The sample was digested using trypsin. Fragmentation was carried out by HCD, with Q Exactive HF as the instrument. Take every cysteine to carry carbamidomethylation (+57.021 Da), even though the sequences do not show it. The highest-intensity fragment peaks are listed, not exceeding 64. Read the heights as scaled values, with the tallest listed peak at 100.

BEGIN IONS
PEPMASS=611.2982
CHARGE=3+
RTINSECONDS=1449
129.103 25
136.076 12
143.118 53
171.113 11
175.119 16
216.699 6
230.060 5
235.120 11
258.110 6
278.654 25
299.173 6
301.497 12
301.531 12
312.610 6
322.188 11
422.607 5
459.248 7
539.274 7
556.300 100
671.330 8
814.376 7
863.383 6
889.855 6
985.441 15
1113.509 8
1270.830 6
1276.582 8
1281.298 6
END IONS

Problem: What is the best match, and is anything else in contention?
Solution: AVQEKYQANEDPHFR
Posterior probability: 0.99

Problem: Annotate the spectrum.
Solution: 143.118 (a2+), 175.119 (y1+), 985.441 (y8+), 136.076 (imm(Y)), 322.188 (y2+), 235.120 (internal PH), 171.113 (b2+), 671.330 (y5+), 1276.582 (b11+), 1113.509 (y9+), 459.248 (y3+), 258.110 (internal QE), 299.173 (b3+)

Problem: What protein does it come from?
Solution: Superoxide dismutase, Ni (sodN, A0ABY6IBF2), residues 37 to 51.

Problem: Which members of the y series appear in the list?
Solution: y1, y2, y3, y5, y8 and y9.